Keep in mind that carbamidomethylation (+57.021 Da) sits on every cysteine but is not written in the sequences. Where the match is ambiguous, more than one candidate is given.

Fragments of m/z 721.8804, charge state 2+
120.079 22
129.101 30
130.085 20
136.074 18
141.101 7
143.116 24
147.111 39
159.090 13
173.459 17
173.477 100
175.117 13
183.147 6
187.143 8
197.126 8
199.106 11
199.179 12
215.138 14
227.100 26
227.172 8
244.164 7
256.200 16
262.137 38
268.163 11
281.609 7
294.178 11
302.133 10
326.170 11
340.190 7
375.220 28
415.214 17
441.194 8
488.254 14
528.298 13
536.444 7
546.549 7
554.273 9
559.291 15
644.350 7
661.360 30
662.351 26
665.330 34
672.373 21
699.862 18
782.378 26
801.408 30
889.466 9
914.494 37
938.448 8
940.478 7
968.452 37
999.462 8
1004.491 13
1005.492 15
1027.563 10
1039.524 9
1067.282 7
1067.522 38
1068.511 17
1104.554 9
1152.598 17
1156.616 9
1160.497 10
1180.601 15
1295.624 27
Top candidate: IPEVDLDPNGVFK (prob. 0.99)
Modified residues: none
Monoisotopic mass: 1441.7453 Da
Share of listed intensity explained: 25%
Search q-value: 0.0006
Observed mass: 1441.746 Da
Residues the ladder does not order: P2-V4, L6-D7, P8-V11
Labelled peaks: {"y1": 147.11, "y12^2+": 665.33, "y6": 661.36, "y1-18": 129.10, "b7": 782.38, "Imm-F": 120.08, "y1-17": 130.09, "y9 isotope": 1005.49, "y9": 1004.49, "internal PEV": 326.17, "y2": 294.18, "b5": 554.27, "y8": 889.47, "internal PEVD": 441.19, "a2": 183.15}

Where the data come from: Sample origin: Labeo rohita. Experimental condition: material: intestine tissue; treatment: vehicle (PBS injection); time: 48 hours post infection. The protease used was trypsin. Setup: Orbitrap Fusion, HCD.